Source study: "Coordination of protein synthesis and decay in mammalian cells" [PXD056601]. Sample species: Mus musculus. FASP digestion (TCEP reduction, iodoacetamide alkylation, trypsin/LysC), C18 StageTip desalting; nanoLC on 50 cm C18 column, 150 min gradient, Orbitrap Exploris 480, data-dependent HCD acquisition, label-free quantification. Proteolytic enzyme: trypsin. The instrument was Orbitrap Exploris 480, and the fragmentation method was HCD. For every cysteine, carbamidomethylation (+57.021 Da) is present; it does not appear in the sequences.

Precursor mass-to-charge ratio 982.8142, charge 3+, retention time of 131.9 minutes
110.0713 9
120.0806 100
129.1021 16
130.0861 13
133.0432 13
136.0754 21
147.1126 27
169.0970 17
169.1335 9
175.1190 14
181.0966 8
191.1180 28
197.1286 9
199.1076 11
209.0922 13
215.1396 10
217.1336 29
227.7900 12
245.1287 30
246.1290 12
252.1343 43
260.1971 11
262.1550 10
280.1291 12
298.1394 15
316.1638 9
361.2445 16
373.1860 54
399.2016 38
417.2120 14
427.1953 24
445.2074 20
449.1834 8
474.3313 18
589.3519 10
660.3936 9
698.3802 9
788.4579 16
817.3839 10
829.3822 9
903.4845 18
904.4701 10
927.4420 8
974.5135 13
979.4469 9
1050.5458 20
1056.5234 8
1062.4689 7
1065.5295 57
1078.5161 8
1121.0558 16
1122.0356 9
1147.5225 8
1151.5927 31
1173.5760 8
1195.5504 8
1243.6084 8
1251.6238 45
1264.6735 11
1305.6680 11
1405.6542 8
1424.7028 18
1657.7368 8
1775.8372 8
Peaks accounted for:
ion	m/z
F immonium	120.0806
y_1-H2O	129.1021
y_1-NH3	130.0861
C(cam) immonium	133.0432
y_1	147.1126
internal PA	169.0970
internal IT-H2O	197.1286
a_2	199.1076
b_2-H2O	209.0922
internal IT	215.1396
internal FP-CO	217.1336
internal FP	245.1287
y_2	260.1971
b_3-H2O	280.1291
b_3	298.1394
internal PAF	316.1638
y_3	361.2445
internal PFQ	373.1860
a_4	417.2120
b_4-H2O	427.1953
b_4	445.2074
y_4	474.3313
y_5	589.3519
y_6	660.3936
y_7	788.4579
b_7	817.3839
y_14-NH3++	829.3822
y_8	903.4845
y_9	1050.5458
y_19-H2O++	1056.5234
y_19++	1065.5295
y_20-NH3++	1121.0558
y_10	1151.5927
y_22++	1251.6238
y_11	1264.6735
b_13-H2O	1405.6542
y_12	1424.7028
y_15	1775.8372
Candidate peptides:
1) EPAFPFQPGSITEVCITFDQADLTIK, carrying a sodium ion in place of a proton (+21.982 Da) at an undetermined site [good]
Precursor neutral mass: 2945.421 Da